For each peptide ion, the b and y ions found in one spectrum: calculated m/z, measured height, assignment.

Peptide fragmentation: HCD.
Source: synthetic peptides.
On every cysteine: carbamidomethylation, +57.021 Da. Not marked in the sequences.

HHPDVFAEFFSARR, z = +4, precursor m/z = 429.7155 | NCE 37
138.066	1	b2²⁺
175.119	30	y1
244.106	35	b4²⁺
245.148	3	y4²⁺
275.125	100	b2
293.640	2	b5²⁺
318.682	9	y5²⁺
392.217	34	y6²⁺
402.257	3	y3
456.738	24	y7²⁺
487.205	27	b4
489.289	8	y4
492.257	58	y8²⁺
565.791	26	y9²⁺
586.273	17	b5
615.325	5	y10²⁺
636.358	7	y5
672.838	3	y11²⁺
733.342	3	b6
783.426	4	y6
912.469	1	y7
983.506	1	y8

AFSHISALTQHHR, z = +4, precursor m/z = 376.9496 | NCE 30
156.593	5	y2²⁺
175.119	100	y1
219.113	5	b2
225.122	27	y3²⁺
312.178	88	y2
339.675	28	y5²⁺
396.217	29	y6²⁺
400.551	62	y10³⁺
429.562	29	y11³⁺
431.736	15	y7²⁺
449.237	96	y3
475.252	87	y8²⁺
478.585	15	y12³⁺
531.794	52	y9²⁺
577.295	56	y4
600.323	4	y10²⁺
643.320	23	b6
678.343	78	y5
791.427	21	y6
862.464	7	y7
949.496	43	y8
1062.580	5	y9

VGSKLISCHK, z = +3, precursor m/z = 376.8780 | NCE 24
147.113	2	y1
157.097	3	b2
266.121	1	y4²⁺
284.172	2	y2
443.252	6	y7²⁺
444.202	2	y3
485.308	2	b5
486.768	10	y8²⁺
491.761	2	b9²⁺
515.279	100	y9²⁺
531.234	17	y4
644.318	15	y5
757.403	13	y6

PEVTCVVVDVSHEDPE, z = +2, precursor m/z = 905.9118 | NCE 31
148.060	6	y1
227.103	100	b2
245.113	61	y2
326.171	57	b3
360.140	9	y3
427.219	23	b4
587.249	19	b5
626.242	18	y5
661.824	2	b12²⁺
686.318	23	b6
713.274	20	y6
726.345	5	b13²⁺
783.859	19	b14²⁺
785.386	19	b7
812.342	11	y7
884.455	8	b8
927.369	18	y8
999.482	10	b9
1026.438	21	y9
1098.550	2	b10
1125.506	26	y10
1224.574	11	y11
1384.605	10	y12
1451.683	4	b13
1485.653	11	y13
1566.710	10	b14
1584.721	6	y14

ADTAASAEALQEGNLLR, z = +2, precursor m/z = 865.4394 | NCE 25
175.119	28	y1
288.119	18	b3
288.203	23	y2
359.156	32	b4
401.287	17	y3
430.193	49	b5
515.330	14	y4
517.225	21	b6
572.352	50	y5
588.262	25	b7
686.365	4	y13²⁺
701.394	61	y6
717.305	34	b8
721.884	3	y14²⁺
788.342	46	b9
829.453	100	y7
901.426	33	b10
942.537	88	y8
1013.574	96	y9
1029.485	13	b11
1142.616	87	y10
1158.527	11	b12
1213.654	63	y11
1300.686	89	y12
1371.723	28	y13
1442.676	10	b15

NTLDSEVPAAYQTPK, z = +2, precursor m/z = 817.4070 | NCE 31
147.113	1	y1
216.098	34	b2
244.166	11	y2
329.182	8	b3
345.213	9	y3
438.235	4	y8²⁺
444.209	10	b4
473.272	7	y4
636.335	9	y5
660.284	5	b6
707.372	6	y6
759.352	2	b7
778.409	3	y7
875.462	100	y8
974.531	17	y9
1103.573	6	y10
1190.605	12	y11
1305.632	17	y12
1418.716	4	y13

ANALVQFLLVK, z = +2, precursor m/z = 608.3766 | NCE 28
147.113	11	y1
186.087	46	b2
246.181	9	y2
257.124	65	b3
359.265	11	y3
370.208	17	b4
374.242	2	y6²⁺
423.776	5	y7²⁺
469.277	7	b5
472.349	6	y4
480.318	2	y8²⁺
515.837	3	y9²⁺
597.336	1	b6
619.418	16	y5
744.404	2	b7
747.476	57	y6
846.545	100	y7
857.488	2	b8
959.629	40	y8
970.572	2	b9
1030.666	35	y9